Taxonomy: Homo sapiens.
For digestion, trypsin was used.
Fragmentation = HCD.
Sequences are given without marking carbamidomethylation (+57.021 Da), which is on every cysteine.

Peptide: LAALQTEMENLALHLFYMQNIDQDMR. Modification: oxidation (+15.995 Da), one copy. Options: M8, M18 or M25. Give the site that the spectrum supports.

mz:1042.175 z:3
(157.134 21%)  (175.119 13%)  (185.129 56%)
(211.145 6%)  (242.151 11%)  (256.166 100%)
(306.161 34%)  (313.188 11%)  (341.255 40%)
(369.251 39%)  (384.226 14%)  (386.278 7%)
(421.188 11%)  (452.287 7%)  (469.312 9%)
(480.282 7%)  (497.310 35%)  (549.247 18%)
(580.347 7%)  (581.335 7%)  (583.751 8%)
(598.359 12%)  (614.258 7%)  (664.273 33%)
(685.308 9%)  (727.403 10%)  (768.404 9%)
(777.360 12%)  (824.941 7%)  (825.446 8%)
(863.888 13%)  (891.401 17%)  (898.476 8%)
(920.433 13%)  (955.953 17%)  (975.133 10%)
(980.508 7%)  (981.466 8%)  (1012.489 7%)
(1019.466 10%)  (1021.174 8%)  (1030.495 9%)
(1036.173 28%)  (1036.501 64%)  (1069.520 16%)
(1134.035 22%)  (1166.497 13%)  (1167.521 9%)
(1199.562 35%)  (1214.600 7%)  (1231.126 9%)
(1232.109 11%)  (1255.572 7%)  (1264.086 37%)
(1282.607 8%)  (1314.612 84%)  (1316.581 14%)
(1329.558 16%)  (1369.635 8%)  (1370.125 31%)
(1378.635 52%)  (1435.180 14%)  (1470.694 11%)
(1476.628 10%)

The residue carrying it is M18: LAALQTEMENLALHLFYM(+15.99)QNIDQDMR. Fits M18, not M25: y2 at 306.161, y4 at 549.247 and y5 at 664.273. The assignment to M18 agrees with y15++ at 955.953, y18++ at 1134.035 and y10 at 1329.558, while the assignment to M8 does not.

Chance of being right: 0.99
Interpreted peaks:
  256.166 b3
  1314.612 y21++
  1036.501 parent-NH3+++
  185.129 b2
  1378.635 y22++
  341.255 a4
  369.251 b4
  1264.086 y20++
  497.310 b5
  1199.562 y19++
  306.161 y2
  664.273 y5
  1370.125 y22-NH3++
  1036.173 parent-H2O+++
  1134.035 y18++
  157.134 a2
  549.247 y4
  955.953 y15++
  891.401 y7
  1329.558 y10
  1069.520 y17++
  384.226 int. AALQ
  1435.180 y23++
  920.433 y14++
  175.119 y1
  1166.497 y9
  863.888 y13++
  777.360 y6
  598.359 b6
  421.188 y3
  1470.694 y24++
  313.188 int. ALQ
  242.151 int. LQ
  727.403 b7
  1019.466 y8
  1476.628 y11
  1231.126 b21++
  469.312 a5
  768.404 b14++
  898.476 b16++
  583.751 y9++
  825.446 b15++ iso1
  1282.607 y21-CH4SO++
  1369.635 y22-H2O++
  580.347 b6-H2O
  1255.572 y20-NH3++
  1012.489 y16++
  824.941 b15++
  480.282 b5-NH3
  581.335 b6-NH3
  1214.600 b11